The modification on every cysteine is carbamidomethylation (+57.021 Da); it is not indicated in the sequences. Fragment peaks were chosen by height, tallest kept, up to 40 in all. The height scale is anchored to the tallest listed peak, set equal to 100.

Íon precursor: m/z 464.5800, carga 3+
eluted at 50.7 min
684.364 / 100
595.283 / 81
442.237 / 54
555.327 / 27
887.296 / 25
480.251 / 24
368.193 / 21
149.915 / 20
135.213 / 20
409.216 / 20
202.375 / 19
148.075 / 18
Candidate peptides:
  RVEGLEIDAFSR	99%
Chemical formula: C60H98N18O20
Monoisotopic mass: 1390.7205 Da
Precursor error: -1.7 ppm
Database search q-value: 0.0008
Taxon: Alcaligenes xylosoxydans
Measured neutral mass: 1390.718 Da
Marked peaks: 409.216 = y3, 480.251 = y4, 595.283 = y5, 442.237 = b4, 555.327 = b5, 684.364 = b6, 368.193 = b3-NH3

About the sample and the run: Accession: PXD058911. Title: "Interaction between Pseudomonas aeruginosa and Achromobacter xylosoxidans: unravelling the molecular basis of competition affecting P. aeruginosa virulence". The study covers Pseudomonas aeruginosa and Achromobacter xylosoxidans. Cleavage enzyme: trypsin. What were the spectra measured on? Q Exactive HF.